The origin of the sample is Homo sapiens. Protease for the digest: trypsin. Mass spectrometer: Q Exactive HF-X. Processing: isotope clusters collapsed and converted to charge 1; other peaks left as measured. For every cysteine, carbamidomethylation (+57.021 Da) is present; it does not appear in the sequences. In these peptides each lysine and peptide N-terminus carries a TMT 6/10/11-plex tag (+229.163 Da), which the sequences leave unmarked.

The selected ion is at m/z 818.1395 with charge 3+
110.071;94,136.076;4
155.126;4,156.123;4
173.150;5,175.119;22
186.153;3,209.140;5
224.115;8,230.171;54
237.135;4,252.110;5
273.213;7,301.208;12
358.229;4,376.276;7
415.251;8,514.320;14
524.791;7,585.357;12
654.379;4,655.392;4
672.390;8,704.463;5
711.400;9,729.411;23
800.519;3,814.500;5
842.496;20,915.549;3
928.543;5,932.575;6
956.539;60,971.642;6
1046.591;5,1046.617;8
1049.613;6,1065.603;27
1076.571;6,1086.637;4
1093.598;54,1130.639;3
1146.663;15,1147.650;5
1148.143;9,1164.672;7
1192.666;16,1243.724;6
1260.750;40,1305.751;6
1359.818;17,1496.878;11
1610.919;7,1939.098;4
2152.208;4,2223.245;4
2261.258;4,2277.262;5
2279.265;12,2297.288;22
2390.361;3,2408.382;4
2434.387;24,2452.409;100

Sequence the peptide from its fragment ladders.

Charge 3+ and m/z 818.1395 put the neutral mass of the precursor at 2451.397 Da.

The y series is read from the C-terminus and starts from water plus a proton (19.018):
y1 175.119: +156.101 = R
y ion 704.463: +529.344 = a stretch that the mass alone does not identify
y ion 932.575: +228.112 = a gap that could be D + L/I, or E + V, or M + P
y ion 1046.617: +114.042 = N
y ion 1260.750: +214.133 = a gap that could be L/I + T
y ion 1359.818: +99.068 = V
y ion 1496.878: +137.060 = H
y ion 1610.919: +114.041 = N
y ion 1939.098: +328.179 = a stretch that the mass alone does not identify
y ion 2152.208: +213.110 = a gap that could be G + R, or N + V
Interval from the last y ion to the full peptide (MH+): 300.20 = A with the terminal +229.16

The b series is read from the N-terminus and starts from a proton (1.007):
b1 301.208: +300.201 = A with the terminal +229.16
b2 358.229: +57.021 = G
b3 415.251: +57.022 = G
b4 514.320: +99.069 = V
b5 585.357: +71.037 = A
b6 672.390: +87.033 = S
b7 729.411: +57.021 = G
b8 842.496: +113.085 = L/I
b9 956.539: +114.043 = N
b10 1093.598: +137.059 = H
b11 1192.666: +99.068 = V
b12 1305.751: +113.085 = L/I

Given the precursor mass, the b ion at 1305.751 and the y ion at 1046.617 break bonds that are 101.04 apart: T

These singly charged ions give only part of the sequence: AGGVASGLNHVLTN[gap 228.112][gap 529.344]R. L stands for leucine or isoleucine, which have the same mass.

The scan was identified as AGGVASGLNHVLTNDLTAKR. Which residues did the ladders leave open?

228.112: DL, 228.111 by calculation
529.344: TAK(+229.16), 529.343 by calculation
Total: 2451.396 Da calculated, 2451.397 Da from the precursor.

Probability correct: 99%
Labelled peaks:
m/z 110.071: imm H
m/z 175.119: y1
m/z 209.140: int HV-CO
m/z 224.115: int NH-CO
m/z 230.171: intact tag
m/z 237.135: int HV
m/z 252.110: int NH
m/z 273.213: a1
m/z 301.208: b1
m/z 358.229: b2
m/z 415.251: b3
m/z 514.320: b4
m/z 585.357: b5
m/z 654.379: b6-H2O
m/z 672.390: b6
m/z 704.463: y4
m/z 711.400: b7-H2O
m/z 729.411: b7
m/z 800.519: y5-NH3
m/z 814.500: a8
m/z 842.496: b8
m/z 915.549: y6-NH3
m/z 928.543: a9
m/z 932.575: y6
m/z 956.539: b9
m/z 1046.617: y7
m/z 1065.603: a10
m/z 1076.571: b10-NH3
m/z 1093.598: b10
m/z 1130.639: y8-NH3
m/z 1164.672: a11
m/z 1192.666: b11
m/z 1243.724: y9-NH3
m/z 1260.750: y9
m/z 1305.751: b12
m/z 1359.818: y10
m/z 1496.878: y11
m/z 1610.919: y12
m/z 1939.098: y16
m/z 2152.208: y19
m/z 2261.258: b19-NH3
m/z 2452.409: prec